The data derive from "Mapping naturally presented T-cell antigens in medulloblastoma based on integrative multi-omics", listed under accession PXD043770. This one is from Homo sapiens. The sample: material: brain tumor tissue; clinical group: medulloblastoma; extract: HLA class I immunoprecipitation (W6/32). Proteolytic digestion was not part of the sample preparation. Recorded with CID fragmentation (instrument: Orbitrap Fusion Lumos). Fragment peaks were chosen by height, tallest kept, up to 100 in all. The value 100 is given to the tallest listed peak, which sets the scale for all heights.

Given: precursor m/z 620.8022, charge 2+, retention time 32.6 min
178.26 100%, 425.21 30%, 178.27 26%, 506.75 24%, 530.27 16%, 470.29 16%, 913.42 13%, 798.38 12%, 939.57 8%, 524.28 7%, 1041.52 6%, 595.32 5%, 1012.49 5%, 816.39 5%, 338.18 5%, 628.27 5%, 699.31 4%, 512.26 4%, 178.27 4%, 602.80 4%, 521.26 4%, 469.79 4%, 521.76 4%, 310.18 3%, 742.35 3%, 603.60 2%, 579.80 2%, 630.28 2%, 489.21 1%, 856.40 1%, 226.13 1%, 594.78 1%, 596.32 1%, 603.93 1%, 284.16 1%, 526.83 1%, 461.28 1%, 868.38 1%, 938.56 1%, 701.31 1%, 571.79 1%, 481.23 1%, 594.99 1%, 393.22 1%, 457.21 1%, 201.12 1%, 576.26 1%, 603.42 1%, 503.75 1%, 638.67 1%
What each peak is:
y2 +RY: 338.18
y3 +S: 425.21
y4 +V: 524.28
y5 +A: 595.32
y6 +M[+15.9949]: 742.35
y7 +N: 856.40
y8 +G: 913.42
y8^2: 457.21
y9 +V: 1012.49
y9^2: 506.75
b8: 816.39
b10^2 +SR: 530.27
b3-18: 310.18
b6-18: 628.27
b7-18: 699.31
b8-18: 798.38
b10-18: 1041.52
b10-18^2: 521.26
b10-17^2: 521.76
a2: 201.12
Sequence: EVVGNM[+15.9949]AVSRY
Probability: 99%
Elemental formula: C52H85N15O18S
Theoretical neutral mass: 1239.5918 Da
Intensity explained: 44%
Bond coverage: 9 of 10
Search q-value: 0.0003
Organism: Homo sapiens